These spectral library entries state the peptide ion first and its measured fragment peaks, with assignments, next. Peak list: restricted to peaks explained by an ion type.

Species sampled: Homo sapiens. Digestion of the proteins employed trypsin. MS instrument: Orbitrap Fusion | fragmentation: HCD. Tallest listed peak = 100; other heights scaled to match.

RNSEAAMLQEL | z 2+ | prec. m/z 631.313
    {"mz": 132.102, "int": 6} [y1]
    {"mz": 230.112, "int": 4} [int QE-28]
    {"mz": 240.098, "int": 5} [int QE-18]
    {"mz": 242.149, "int": 13} [int LQ]
    {"mz": 243.134, "int": 28} [y2-18]
    {"mz": 258.109, "int": 9} [int QE]
    {"mz": 371.193, "int": 15} [y3-18]
    {"mz": 487.225, "int": 5} [b4]
    {"mz": 558.269, "int": 7} [b5]
    {"mz": 601.306, "int": 8} [a6]
    {"mz": 629.301, "int": 41} [b6]
    {"mz": 732.346, "int": 24} [a7]
    {"mz": 760.341, "int": 100} [b7]
    {"mz": 845.430, "int": 34} [a8]
    {"mz": 873.424, "int": 44} [b8]
    {"mz": 973.490, "int": 16} [a9]
    {"mz": 1001.487, "int": 37} [b9]
    {"mz": 1130.519, "int": 6} [b10]
Reliability: 0.99

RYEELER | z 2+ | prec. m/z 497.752
    {"mz": 136.076, "int": 100} [imm Y]
    {"mz": 158.092, "int": 14} [y1-17]
    {"mz": 175.119, "int": 67} [y1]
    {"mz": 417.247, "int": 14} [y3]
    {"mz": 449.212, "int": 13} [b3]
    {"mz": 489.238, "int": 79} [p-17^2+]
    {"mz": 546.289, "int": 13} [y4]
    {"mz": 561.230, "int": 11} [b4-17]
    {"mz": 578.259, "int": 41} [b4]
    {"mz": 663.344, "int": 8} [a5]
    {"mz": 674.315, "int": 10} [b5-17]
    {"mz": 675.331, "int": 22} [y5]
    {"mz": 691.339, "int": 35} [b5]
    {"mz": 792.390, "int": 27} [a6]
    {"mz": 820.386, "int": 36} [b6]
    {"mz": 838.393, "int": 51} [y6]
Reliability: 0.90

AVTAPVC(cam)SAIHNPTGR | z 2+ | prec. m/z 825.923
    {"mz": 143.118, "int": 10} [a2]
    {"mz": 169.133, "int": 5} [int PV-28]
    {"mz": 171.113, "int": 13} [b2]
    {"mz": 197.128, "int": 6} [int PV]
    {"mz": 232.140, "int": 6} [y2]
    {"mz": 254.149, "int": 29} [b3-18]
    {"mz": 272.162, "int": 30} [b3]
    {"mz": 325.187, "int": 25} [b4-18]
    {"mz": 357.157, "int": 11} [int PVC(cam)]
    {"mz": 430.244, "int": 33} [y4]
    {"mz": 544.284, "int": 24} [y5]
    {"mz": 556.772, "int": 11} [y10^2+]
    {"mz": 654.829, "int": 82} [y12^2+]
    {"mz": 681.345, "int": 34} [y6]
    {"mz": 690.347, "int": 22} [y13^2+]
    {"mz": 740.868, "int": 10} [y14^2+]
    {"mz": 794.426, "int": 14} [y7]
    {"mz": 865.466, "int": 11} [y8]
    {"mz": 952.504, "int": 31} [y9]
    {"mz": 1107.560, "int": 7} [b11]
    {"mz": 1112.532, "int": 35} [y10]
    {"mz": 1211.601, "int": 13} [y11]
    {"mz": 1308.650, "int": 100} [y12]
    {"mz": 1480.718, "int": 8} [y14]
Reliability: 0.99